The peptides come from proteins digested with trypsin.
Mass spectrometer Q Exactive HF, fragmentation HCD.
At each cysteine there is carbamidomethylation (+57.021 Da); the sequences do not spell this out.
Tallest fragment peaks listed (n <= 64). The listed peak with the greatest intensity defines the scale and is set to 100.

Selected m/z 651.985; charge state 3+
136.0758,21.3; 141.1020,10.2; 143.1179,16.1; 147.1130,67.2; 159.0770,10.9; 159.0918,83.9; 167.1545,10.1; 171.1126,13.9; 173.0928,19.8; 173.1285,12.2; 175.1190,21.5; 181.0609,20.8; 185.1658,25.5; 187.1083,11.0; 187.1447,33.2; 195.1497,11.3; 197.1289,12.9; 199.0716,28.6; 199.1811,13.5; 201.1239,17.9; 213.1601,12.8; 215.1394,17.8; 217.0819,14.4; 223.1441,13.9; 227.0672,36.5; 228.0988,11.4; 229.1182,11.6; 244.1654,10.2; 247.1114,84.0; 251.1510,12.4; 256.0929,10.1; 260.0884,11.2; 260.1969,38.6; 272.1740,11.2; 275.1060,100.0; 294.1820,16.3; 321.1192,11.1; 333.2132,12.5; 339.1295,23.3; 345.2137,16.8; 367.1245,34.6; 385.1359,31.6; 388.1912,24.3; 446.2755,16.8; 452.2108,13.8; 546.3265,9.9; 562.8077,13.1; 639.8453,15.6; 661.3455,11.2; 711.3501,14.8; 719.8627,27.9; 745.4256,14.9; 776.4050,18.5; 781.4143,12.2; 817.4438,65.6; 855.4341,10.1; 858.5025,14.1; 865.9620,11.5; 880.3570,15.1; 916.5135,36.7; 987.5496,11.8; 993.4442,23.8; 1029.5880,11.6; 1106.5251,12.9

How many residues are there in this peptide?
Residues: 17.

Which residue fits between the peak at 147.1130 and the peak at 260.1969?
The gap equals 113.0839 and corresponds to leucine or isoleucine (L/I), which has a residue mass of 113.0841.

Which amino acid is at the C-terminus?
Lysine (K).

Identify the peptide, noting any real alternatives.
1. EDGTLCGPHEIGELWIK [near certain, 99%]

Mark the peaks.
147.1130: y1, 260.1969: y2, 446.2755: y3, 745.4256: y6, 858.5025: y7, 987.5496: y8, 562.8077: y9^2+, 639.8453: y11^2+, 719.8627: y12^2+, 776.4050: y13^2+, 855.4341: y15^2+, 711.3501: y12-NH3^2+, 227.0672: b2-H2O, 385.1359: b4-H2O, 217.0819: a2, 159.0918: imm. W

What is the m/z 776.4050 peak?
It is y13^2+ at m/z 776.4050: the last 13 residues (LCGPHEIGELWIK), charge 2+.